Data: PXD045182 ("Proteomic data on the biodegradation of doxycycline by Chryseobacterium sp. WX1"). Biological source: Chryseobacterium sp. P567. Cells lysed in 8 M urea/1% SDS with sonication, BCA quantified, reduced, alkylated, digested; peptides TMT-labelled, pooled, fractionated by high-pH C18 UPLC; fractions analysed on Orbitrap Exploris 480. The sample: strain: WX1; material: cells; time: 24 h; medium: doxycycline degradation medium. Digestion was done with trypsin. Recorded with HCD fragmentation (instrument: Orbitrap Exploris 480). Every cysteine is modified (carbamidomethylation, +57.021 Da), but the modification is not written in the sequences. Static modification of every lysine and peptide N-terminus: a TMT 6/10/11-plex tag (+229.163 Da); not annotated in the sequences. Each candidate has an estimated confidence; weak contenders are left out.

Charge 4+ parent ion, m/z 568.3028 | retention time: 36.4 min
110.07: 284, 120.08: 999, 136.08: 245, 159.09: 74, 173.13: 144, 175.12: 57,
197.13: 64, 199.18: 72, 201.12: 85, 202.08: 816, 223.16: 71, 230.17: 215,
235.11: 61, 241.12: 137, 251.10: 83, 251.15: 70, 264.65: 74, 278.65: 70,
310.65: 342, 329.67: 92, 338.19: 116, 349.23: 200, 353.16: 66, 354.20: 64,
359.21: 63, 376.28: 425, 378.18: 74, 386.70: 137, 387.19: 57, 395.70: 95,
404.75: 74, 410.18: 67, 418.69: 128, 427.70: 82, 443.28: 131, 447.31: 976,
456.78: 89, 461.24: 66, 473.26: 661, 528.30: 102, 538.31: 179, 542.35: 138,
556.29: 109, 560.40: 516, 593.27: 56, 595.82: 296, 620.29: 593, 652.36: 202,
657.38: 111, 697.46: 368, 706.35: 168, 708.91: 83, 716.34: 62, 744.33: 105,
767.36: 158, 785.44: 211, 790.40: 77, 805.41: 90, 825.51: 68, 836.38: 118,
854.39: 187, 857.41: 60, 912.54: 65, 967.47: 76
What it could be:
- ENM[Oxidation]FSILDYAQHISK, 99%
Mods: oxidation on M3
Formula: C96[13C]8H162N22[15N]2O30S
Bonds covered: 10 of 14
Protein match: Phosphoserine aminotransferase (serC, A0A1N7KM24)
Location: 216-230
Precursor neutral mass: 2269.182 Da
Identified fragments:
110.07: 284 (immonium H), 120.08: 999 (immonium F), 136.08: 245 (immonium Y), 159.09: 74 (?), 173.13: 144 (internal-SI-CO), 175.12: 57 (?),
197.13: 64 (?), 199.18: 72 (?), 201.12: 85 (internal-SI), 202.08: 816 (?), 223.16: 71 (y2-H2O 2+), 230.17: 215 (tag ion),
235.11: 61 (internal-FS), 241.12: 137 (?), 251.10: 83 (?), 251.15: 70 (internal-HI), 264.65: 74 (?), 278.65: 70 (?),
310.65: 342 (?), 329.67: 92 (?), 338.19: 116 (?), 349.23: 200 (?), 353.16: 66 (?), 354.20: 64 (?),
359.21: 63 (b1), 376.28: 425 (y1), 378.18: 74 (?), 386.70: 137 (?), 387.19: 57 (?), 395.70: 95 (?),
404.75: 74 (?), 410.18: 67 (?), 418.69: 128 (?), 427.70: 82 (?), 443.28: 131 (?), 447.31: 976 (?),
456.78: 89 (y6 2+), 461.24: 66 (?), 473.26: 661 (b2), 528.30: 102 (?), 538.31: 179 (y7 2+), 542.35: 138 (?),
556.29: 109 (b3-CH4SO), 560.40: 516 (?), 593.27: 56 (?), 595.82: 296 (y8 2+), 620.29: 593 (b3), 652.36: 202 (y9 2+),
657.38: 111 (?), 697.46: 368 (?), 706.35: 168 (?), 708.91: 83 (y10 2+), 716.34: 62 (?), 744.33: 105 (?),
767.36: 158 (b4), 785.44: 211 (?), 790.40: 77 (b5-CH4SO), 805.41: 90 (?), 825.51: 68 (?), 836.38: 118 (b5-H2O),
854.39: 187 (b5), 857.41: 60 (?), 912.54: 65 (y6), 967.47: 76 (b6)